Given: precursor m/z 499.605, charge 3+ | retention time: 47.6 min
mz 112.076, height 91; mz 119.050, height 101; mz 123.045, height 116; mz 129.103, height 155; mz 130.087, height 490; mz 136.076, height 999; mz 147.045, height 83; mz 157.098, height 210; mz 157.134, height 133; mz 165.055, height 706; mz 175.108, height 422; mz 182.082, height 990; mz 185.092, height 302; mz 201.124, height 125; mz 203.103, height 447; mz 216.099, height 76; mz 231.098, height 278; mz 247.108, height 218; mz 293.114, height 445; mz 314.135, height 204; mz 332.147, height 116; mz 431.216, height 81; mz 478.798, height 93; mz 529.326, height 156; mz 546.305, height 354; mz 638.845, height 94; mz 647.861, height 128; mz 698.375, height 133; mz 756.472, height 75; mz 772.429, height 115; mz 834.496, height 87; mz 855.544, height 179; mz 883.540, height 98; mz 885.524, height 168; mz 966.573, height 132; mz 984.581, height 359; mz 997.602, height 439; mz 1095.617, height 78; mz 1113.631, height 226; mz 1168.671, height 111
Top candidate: TTEVIRKGSITEY
Confidence: firm, 99%
Intensity explained: 51%
Cleavages seen: 6 of 12
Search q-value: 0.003
Protein match: BCL2/adenovirus E1B 19 kDa protein-interacting protein 2 (BNIP2, Q12982)
Species: Homo sapiens
Matched peaks:
mz 112.076, height 91, ion ?; mz 119.050, height 101, ion ?; mz 123.045, height 116, ion ?; mz 129.103, height 155, ion ?; mz 130.087, height 490, ion ?; mz 136.076, height 999, ion Y immonium; mz 147.045, height 83, ion ?; mz 157.098, height 210, ion ?; mz 157.134, height 133, ion ?; mz 165.055, height 706, ion ?; mz 175.108, height 422, ion a2+; mz 182.082, height 990, ion y1+; mz 185.092, height 302, ion b2-H2O+; mz 201.124, height 125, ion internal-SI; mz 203.103, height 447, ion b2+; mz 216.099, height 76, ion ?; mz 231.098, height 278, ion internal-TE; mz 247.108, height 218, ion ?; mz 293.114, height 445, ion y2-H2O+; mz 314.135, height 204, ion b3-H2O+; mz 332.147, height 116, ion b3+; mz 431.216, height 81, ion b4+; mz 478.798, height 93, ion ?; mz 529.326, height 156, ion ?; mz 546.305, height 354, ion ?; mz 638.845, height 94, ion y11-H2O++; mz 647.861, height 128, ion y11++; mz 698.375, height 133, ion y12++; mz 756.472, height 75, ion ?; mz 772.429, height 115, ion ?; mz 834.496, height 87, ion ?; mz 855.544, height 179, ion ?; mz 883.540, height 98, ion ?; mz 885.524, height 168, ion b8+; mz 966.573, height 132, ion ?; mz 984.581, height 359, ion ?; mz 997.602, height 439, ion ?; mz 1095.617, height 78, ion ?; mz 1113.631, height 226, ion ?; mz 1168.671, height 111, ion b11-H2O+

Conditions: Sample species: Homo sapiens. Sample details: extract: MHC class I immunoprecipitated peptides. Protease: none. Spectra were acquired on orbitrap.